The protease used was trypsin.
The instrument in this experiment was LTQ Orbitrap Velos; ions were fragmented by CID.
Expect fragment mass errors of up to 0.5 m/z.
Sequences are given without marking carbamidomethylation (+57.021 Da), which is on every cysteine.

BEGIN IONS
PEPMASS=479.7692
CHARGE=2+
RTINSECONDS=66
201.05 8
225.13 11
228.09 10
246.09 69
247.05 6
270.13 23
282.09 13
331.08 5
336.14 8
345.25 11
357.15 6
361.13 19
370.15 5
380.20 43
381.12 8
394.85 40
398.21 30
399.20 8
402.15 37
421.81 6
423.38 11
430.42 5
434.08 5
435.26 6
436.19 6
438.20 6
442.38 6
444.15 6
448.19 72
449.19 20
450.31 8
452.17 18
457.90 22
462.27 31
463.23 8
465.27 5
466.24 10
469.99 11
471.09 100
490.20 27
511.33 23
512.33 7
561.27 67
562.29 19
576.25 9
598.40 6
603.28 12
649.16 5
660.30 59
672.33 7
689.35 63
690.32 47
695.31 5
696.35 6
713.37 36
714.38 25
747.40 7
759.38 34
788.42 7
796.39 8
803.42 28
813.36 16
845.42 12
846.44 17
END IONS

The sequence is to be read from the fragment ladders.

The uncharged mass of the precursor at m/z 479.7692 (2+) is 957.524 Da.

Stepping through the y ions from the C-terminus, beginning from water plus a proton (19.018):
y2 246.09: +227.07 = a gap consistent with A + R, or K/Q + V, or L/I + N
y3 361.13: +115.04 = D
y4 448.19: +87.06 = S
y5 561.27: +113.08 = L/I
y6 689.35: +128.08 = K/Q
y7 788.42: +99.07 = V
y8 845.42: +57.00 = G
End of the y ladder to MH+: 113.11 = L/I

Beginning at a proton (1.007), read the b ions from the N-terminus:
b 270.13: +269.12 = a gap consistent with L/I + R
b 398.21: +128.08 = K/Q
b 511.33: +113.12 = L/I
b 598.40: +87.07 = S
b 713.37: +114.97 = D
Gap between the last b ion and the whole peptide (MH+, less water): 227.15 = a gap consistent with A + R, or K/Q + V, or L/I + N

From these steps alone: LGV(K/Q)LSD[227.07 Da]. Any L could be I.

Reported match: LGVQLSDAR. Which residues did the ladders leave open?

The gap of 227.07 is AR, calculated 227.138.
Whole peptide: calculated 957.524 Da, measured 957.524.

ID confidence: almost certain, 99%
Interpreted peaks: 471.09 [parent-H2O++] | 448.19 [y(4)] | 246.09 [y(2)] | 561.27 [y(5)] | 689.35 [y(6)] | 380.20 [b(4)-H2O] | 394.85 [y(7)++] | 713.37 [b(7)] | 398.21 [b(4)] | 511.33 [b(5)] | 270.13 [b(3)] | 449.19 [y(4) M+1] | 562.29 [y(5) M+1] | 361.13 [y(3)] | 845.42 [y(8)] | 423.38 [y(8)++] | 345.25 [y(6)++] | 228.09 [y(2)-H2O] | 399.20 [b(4) M+1] | 512.33 [b(5) M+1] | 788.42 [y(7)] | 672.33 [y(6)-NH3] | 598.40 [b(6)] | 696.35 [b(7)-NH3] | 695.31 [b(7)-H2O]